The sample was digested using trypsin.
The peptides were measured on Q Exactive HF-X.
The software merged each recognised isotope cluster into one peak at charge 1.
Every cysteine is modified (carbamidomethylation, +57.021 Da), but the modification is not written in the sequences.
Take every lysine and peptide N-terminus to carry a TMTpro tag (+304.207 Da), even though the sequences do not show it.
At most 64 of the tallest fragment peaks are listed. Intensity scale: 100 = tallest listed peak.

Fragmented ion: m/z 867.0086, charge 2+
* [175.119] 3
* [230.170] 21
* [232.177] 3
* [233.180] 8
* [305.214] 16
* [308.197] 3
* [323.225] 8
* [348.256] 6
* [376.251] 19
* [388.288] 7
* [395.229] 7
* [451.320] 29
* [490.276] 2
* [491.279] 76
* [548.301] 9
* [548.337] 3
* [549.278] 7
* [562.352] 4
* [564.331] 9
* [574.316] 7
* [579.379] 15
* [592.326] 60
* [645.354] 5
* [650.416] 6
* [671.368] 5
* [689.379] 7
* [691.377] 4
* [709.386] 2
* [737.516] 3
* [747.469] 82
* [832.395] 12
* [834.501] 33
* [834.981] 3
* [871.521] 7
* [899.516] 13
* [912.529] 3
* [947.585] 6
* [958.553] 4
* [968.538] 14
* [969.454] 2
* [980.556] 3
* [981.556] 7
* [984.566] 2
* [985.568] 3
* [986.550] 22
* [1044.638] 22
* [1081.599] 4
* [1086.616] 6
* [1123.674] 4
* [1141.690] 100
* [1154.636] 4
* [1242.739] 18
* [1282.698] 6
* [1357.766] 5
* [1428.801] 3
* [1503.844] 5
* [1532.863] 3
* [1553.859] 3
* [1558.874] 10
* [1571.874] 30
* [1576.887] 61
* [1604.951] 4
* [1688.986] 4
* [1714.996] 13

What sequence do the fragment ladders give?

A precursor at m/z 867.0086 with charge 2+ means a neutral mass of 1732.003 Da.

Start at 19.018 (water plus a proton) and follow the y series from the C-terminus:
y1 451.320: +432.302 = K(+304.21)
y2 579.379: +128.059 = Q
y3 650.416: +71.037 = A
y4 747.469: +97.053 = P
y5 834.501: +87.032 = S
y6 947.585: +113.084 = L/I
y7 1044.638: +97.053 = P
y8 1141.690: +97.052 = P
y9 1242.739: +101.049 = T
y10 1357.766: +115.027 = D
What is left from the last y ion to MH+: 375.24 = A with the terminal +304.21

For the b series, read from the N-terminus and start from a proton (1.007):
b1 376.251: +375.244 = A with the terminal +304.21
b2 491.279: +115.028 = D
b3 592.326: +101.047 = T
b4 689.379: +97.053 = P
b6 899.516: +210.137 = possibly L/I + P
b7 986.550: +87.034 = S
b9 1154.636: +168.086 = possibly A + P
b10 1282.698: +128.062 = Q
Delta (MH+ - H2O - last b): 432.30 = K(+304.21)

matched_peptide = ADTPPLSPAQK; calculated_mass = 1732.002 Da. The ladders do not distinguish L from I.

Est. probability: 0.99
Ion assignments: intact tag (305.21); int. PPL (308.20); a1 (348.26); b1 (376.25); int. PPLS (395.23); y1 (451.32); b2 (491.28); y2-NH3 (562.35); a3 (564.33); b3-H2O (574.32); y2 (579.38); b3 (592.33); y3 (650.42); b4-H2O (671.37); b4 (689.38); y4 (747.47); y5 (834.50); a6 (871.52); b6 (899.52); y6 (947.59); a7 (958.55); b7-H2O (968.54); b7 (986.55); y7 (1044.64); y8-H2O (1123.67); y8 (1141.69); b9 (1154.64); y9 (1242.74); b10 (1282.70); y10 (1357.77)